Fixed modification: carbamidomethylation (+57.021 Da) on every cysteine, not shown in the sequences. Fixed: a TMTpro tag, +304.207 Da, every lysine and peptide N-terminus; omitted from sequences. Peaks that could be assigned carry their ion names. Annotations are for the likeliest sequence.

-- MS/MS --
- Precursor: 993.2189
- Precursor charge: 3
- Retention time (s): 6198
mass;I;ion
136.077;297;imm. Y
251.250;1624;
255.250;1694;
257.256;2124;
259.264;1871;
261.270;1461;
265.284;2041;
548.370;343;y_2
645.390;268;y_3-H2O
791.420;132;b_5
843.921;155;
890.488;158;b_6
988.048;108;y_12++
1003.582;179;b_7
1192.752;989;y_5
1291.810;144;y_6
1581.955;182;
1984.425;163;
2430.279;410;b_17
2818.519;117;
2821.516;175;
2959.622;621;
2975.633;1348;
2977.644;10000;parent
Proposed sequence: EQGATVLYGGDQYVPKDPK (probable)
Modified residues: only the fixed ones; Molecular formula: C116[13C]21H216N26[15N]6O40; Theoretical neutral mass: 2976.6378 Da; Mass error: -1.0 ppm; Share of listed intensity explained: 49%; Cleavages seen: 6 of 18; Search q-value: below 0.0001; Order taken from the database: E1-T5, Y8-Y13, P15-D17, P18-K19

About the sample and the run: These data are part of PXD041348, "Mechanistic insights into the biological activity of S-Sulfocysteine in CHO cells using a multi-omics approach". The sample originates from Cricetulus griseus. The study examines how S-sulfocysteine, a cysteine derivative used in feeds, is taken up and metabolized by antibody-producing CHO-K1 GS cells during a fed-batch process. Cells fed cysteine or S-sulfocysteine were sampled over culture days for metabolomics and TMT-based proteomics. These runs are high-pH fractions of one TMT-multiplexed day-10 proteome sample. Sample conditions: run type: fraction series; strain: CHO-K1 GS; material: cells; extract: tryptic peptides, high pH reversed-phase fraction; fraction: fraction 3. Digestion enzyme: trypsin. Recorded on timsTOF Pro.